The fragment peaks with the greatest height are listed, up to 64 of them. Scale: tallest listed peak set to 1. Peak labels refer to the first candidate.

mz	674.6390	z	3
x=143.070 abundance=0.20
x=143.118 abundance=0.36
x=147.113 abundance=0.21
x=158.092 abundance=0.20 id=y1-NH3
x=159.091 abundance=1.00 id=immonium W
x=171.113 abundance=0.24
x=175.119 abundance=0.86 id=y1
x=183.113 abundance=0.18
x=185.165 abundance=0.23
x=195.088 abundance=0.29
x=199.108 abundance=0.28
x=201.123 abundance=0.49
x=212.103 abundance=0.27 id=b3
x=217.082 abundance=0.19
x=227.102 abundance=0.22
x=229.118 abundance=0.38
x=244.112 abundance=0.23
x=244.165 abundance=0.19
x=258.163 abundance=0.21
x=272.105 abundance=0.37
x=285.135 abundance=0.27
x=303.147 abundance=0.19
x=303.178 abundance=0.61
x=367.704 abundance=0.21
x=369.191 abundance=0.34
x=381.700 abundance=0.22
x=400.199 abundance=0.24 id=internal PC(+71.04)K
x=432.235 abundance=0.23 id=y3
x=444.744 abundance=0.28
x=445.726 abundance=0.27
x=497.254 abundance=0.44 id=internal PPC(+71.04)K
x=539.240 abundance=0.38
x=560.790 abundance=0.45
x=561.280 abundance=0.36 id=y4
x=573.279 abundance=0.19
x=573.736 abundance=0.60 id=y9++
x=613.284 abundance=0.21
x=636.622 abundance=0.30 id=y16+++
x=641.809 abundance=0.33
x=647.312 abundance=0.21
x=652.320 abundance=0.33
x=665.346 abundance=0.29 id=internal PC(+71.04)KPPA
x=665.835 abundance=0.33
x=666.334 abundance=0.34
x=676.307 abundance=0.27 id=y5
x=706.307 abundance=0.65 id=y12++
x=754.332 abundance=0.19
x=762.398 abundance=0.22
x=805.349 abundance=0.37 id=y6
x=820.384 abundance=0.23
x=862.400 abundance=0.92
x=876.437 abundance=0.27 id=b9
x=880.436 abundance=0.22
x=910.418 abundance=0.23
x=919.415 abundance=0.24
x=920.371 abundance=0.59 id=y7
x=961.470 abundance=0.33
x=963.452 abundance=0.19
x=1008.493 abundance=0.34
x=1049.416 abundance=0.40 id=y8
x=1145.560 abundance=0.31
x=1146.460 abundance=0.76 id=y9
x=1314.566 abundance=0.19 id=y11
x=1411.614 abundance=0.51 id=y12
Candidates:
#1 GGPPC(+71.04)KPPAPEDEDEAWR 70%
Neutral mass: 2020.895 Da

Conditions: Organism: Homo sapiens. Flag-tagged NUSAP1 was immunoprecipitated from MG132-treated triple-negative breast cancer cells to identify its binding partners. The interactome was used to find transcriptional corepressors that link NUSAP1 to HIF repression. Sample details: strain: MDA-MB-231; material: cell lysate; genotype: stable Flag-NUSAP1 expression; health: triple-negative breast cancer; treatment: MG132; dose: 10 µM; time: 6 h; extract: anti-Flag immunoprecipitation. Proteolytic enzyme: trypsin. Instrument: Q Exactive HF; fragmentation: HCD.